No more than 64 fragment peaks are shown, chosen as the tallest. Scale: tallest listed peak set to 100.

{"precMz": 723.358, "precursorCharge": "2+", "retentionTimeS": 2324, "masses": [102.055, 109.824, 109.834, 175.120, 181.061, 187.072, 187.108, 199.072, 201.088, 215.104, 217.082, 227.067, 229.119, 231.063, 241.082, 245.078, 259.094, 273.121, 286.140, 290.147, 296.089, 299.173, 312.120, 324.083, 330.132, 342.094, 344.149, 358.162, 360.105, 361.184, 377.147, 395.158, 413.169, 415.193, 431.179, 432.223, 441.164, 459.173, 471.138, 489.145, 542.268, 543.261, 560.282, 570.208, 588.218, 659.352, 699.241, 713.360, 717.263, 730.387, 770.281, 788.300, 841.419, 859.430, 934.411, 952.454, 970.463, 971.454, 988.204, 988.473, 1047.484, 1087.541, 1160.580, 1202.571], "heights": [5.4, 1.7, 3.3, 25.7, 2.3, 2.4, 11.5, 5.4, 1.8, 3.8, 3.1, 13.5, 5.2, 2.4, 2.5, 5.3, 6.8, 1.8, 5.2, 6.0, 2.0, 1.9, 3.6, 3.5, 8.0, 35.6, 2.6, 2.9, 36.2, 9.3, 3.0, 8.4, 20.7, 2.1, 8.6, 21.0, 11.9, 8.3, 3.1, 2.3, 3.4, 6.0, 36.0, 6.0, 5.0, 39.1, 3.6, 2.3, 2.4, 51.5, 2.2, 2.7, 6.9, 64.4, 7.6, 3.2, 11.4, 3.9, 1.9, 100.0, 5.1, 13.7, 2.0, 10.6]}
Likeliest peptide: DAVILGNAEMQER
Estimated confidence: 90%
Formula: C59H100N18O22S
Intensity explained: 10%
Cleavages seen: 5 of 12
Source protein: Ribosome assembly protein RSM22, mitochondrial (RSM22, P36056)
Protein positions: 192-204
Organism: Saccharomyces cerevisiae
Residues whose order the peaks leave open: D1-A2, G6-M10, Q11-E12
Identified fragments:
m/z 102.055: E immonium
m/z 175.120: y1+
m/z 187.072: b2+
m/z 286.140: b3+
m/z 415.193: y3-NH3+
m/z 432.223: y3+
m/z 934.411: y8+
m/z 1160.580: y10+
Likely co-fragmented peptide: EDDVEEAVQAADR (2+, m/z 723.82): b2+ 245.078, y2+ 290.147, b3+ 360.105, y3+ 361.184, b4+ 459.173, y5+ 560.282, b5+ 588.218, y6+ 659.352, b6+ 717.263, y7+ 730.387, b7+ 788.300, y8+ 859.430, y9+ 988.473, y10+ 1087.541, y11+ 1202.571

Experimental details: Taxonomy: Saccharomyces cerevisiae. Experimental condition: material: mitochondria; genotype: wild type; method: Orbitrap Exploris 480, DDA positive mode. Enzymatic digestion was performed using trypsin. Fragmentation technique: HCD.